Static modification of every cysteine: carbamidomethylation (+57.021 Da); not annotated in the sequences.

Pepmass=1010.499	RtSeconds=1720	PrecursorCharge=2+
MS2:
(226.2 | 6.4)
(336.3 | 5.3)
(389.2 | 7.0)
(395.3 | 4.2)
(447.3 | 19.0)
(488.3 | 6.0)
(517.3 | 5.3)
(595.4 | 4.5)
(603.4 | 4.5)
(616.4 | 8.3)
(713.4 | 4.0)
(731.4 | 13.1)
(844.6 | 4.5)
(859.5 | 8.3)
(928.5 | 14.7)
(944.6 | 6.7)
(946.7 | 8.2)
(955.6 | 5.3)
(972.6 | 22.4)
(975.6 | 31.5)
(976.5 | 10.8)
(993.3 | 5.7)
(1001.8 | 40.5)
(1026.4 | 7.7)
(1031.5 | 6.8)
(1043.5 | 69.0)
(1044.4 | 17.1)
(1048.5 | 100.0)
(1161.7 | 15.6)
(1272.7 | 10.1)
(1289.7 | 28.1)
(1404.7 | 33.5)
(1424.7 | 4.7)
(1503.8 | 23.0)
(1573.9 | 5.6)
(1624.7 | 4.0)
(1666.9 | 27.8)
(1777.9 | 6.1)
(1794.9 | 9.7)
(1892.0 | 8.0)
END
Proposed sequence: KPQYVDQIPNQFDGNTR, probability 99%
Cleavages seen: 9 of 16; Precursor neutral mass: 2018.983 Da; Order not fixed by the main ion series: P9-D13, G14-R17
Marked peaks:
226.2 b2+
336.3 b3-H2O+
447.3 y4+
517.3 b4+
616.4 b5+
713.4 b6-H2O+
731.4 b6+
859.5 b7+
944.6 a8+
946.7 y16++
955.6 b8-NH3+
972.6 b8+
1001.8 precursor-H2O++
1031.5 y9-NH3+
1048.5 y9+
1161.7 y10+
1272.7 y11-NH3+
1289.7 y11+
1404.7 y12+
1503.8 y13+
1573.9 b13+
1666.9 y14+
1777.9 y15-NH3+
1794.9 y15+
1892.0 y16+

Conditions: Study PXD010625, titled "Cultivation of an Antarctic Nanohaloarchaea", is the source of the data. Experimental condition: run type: fraction series; organism: Candidatus Nanohaloarchaeum antarcticus with Halorubrum lacusprofundi (enrichment co-culture); material: cells (whole cell protein extract); extract: SDS-PAGE gel slice, in-gel trypsin digest; fraction: gel slice 52-95 kDa. Digestion protease: trypsin. Data acquired on Orbitrap Fusion Lumos. Fragments were measured at unit resolution, so match them within 0.5 m/z.